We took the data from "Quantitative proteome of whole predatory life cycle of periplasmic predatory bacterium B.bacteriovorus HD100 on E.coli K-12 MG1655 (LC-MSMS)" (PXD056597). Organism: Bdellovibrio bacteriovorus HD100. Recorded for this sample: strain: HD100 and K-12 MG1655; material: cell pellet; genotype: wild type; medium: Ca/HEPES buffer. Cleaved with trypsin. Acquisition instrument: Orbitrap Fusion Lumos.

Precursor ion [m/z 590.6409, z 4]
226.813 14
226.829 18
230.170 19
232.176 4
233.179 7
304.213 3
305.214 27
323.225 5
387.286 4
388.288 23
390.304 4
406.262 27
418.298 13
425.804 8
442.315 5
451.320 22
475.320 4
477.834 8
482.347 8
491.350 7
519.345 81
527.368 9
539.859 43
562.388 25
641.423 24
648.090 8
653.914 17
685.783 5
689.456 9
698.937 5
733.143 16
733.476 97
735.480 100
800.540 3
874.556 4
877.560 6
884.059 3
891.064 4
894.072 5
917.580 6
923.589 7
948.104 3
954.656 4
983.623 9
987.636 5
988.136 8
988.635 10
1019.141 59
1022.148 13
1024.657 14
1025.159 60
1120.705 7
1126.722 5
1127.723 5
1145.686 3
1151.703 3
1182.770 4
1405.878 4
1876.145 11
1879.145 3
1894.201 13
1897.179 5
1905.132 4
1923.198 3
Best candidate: [+304.2071]-LK[+304.2071]LDVEVAK[+304.2071]K[+304.2071] - secure, 99%
Mods: a TMTpro tag on the N-terminus, a TMTpro tag on K2, a TMTpro tag on K9 and a TMTpro tag on K10
Calculated monoisotopic mass: 2358.5356 Da
Precursor error: -0.5 ppm
Bonds covered: 9 of 9
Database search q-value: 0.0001
From protein: Ribosome-binding ATPase YchF (ychF, Q6MJR2)
Position in protein: 159-168
Precursor neutral mass: 2358.534 Da
Stretches of unproven order: none
Annotation:
226.813 14 ?
226.829 18 ?
230.170 19 ?
232.176 4 ?
233.179 7 ?
304.213 3 ?
305.214 27 tag ion
323.225 5 ?
387.286 4 ?
388.288 23 ?
390.304 4 a1
406.262 27 ?
418.298 13 b1
425.804 8 b2^2
442.315 5 y2^2
451.320 22 y1
475.320 4 ?
477.834 8 y3^2
482.347 8 b3^2
491.350 7 ?
519.345 81 ?
527.368 9 y4^2
539.859 43 b4^2
562.388 25 ?
641.423 24 y6^2
648.090 8 y9^3
653.914 17 b6^2
685.783 5 ?
689.456 9 ?
698.937 5 y7^2
733.143 16 ?
733.476 97 ?
735.480 100 ?
800.540 3 ?
874.556 4 ?
877.560 6 ?
884.059 3 ?
891.064 4 ?
894.072 5 ?
917.580 6 ?
923.589 7 ?
948.104 3 ?
954.656 4 y3
983.623 9 ?
987.636 5 ?
988.136 8 ?
988.635 10 ?
1019.141 59 ?
1022.148 13 ?
1024.657 14 ?
1025.159 60 ?
1120.705 7 ?
1126.722 5 ?
1127.723 5 ?
1145.686 3 ?
1151.703 3 ?
1182.770 4 y5
1405.878 4 b7
1876.145 11 ?
1879.145 3 ?
1894.201 13 ?
1897.179 5 ?
1905.132 4 ?
1923.198 3 ?